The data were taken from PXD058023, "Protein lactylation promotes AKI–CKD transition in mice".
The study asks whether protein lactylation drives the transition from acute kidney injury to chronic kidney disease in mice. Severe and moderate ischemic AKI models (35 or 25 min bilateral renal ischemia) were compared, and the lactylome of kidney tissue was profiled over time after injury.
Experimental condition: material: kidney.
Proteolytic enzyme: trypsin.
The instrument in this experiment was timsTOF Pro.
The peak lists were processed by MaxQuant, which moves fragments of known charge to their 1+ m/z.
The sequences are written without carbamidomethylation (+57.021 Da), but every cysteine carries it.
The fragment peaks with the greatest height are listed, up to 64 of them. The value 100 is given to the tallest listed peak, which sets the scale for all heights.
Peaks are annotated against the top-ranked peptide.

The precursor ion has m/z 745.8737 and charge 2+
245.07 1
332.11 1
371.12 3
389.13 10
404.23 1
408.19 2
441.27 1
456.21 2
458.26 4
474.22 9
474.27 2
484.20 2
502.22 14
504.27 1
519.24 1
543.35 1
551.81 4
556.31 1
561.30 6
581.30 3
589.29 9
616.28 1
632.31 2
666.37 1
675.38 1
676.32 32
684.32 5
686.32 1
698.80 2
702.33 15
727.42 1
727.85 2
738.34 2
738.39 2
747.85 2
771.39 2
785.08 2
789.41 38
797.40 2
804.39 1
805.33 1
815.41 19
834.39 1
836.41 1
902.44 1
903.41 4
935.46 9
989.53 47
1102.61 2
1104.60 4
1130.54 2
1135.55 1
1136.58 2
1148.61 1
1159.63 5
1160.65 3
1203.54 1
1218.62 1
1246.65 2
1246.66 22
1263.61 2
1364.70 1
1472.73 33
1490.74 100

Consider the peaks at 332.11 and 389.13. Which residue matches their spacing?
A difference of 57.02 is observed; it matches glycine (G), residue mass 57.02.

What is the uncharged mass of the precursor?
Mass (neutral) 1489.733 Da, computed as (m/z − 1.00728) × 2.

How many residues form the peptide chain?
The peptide has 13 residues.

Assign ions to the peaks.
332.11 = b3, 371.12 = b4-H2O, 389.13 = b4, 458.26 = SGIK[Lactyl] internal, 474.22 = a5, 474.27 = y4, 484.20 = b5-H2O, 502.22 = b5, 551.81 = y9^2, 589.29 = y5, 676.32 = y6, 684.32 = b6-H2O, 702.33 = b6, 771.39 = y7-H2O, 789.41 = y7, 797.40 = b7-H2O, 815.41 = b7, 902.44 = b8, 989.53 = y8, 1102.61 = y9, 1159.63 = y10, 1203.54 = b11, 1246.66 = y11, 1490.74 = prec

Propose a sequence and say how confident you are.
{"DESGIK[Lactyl]LSDADLR": "strong, 90%"}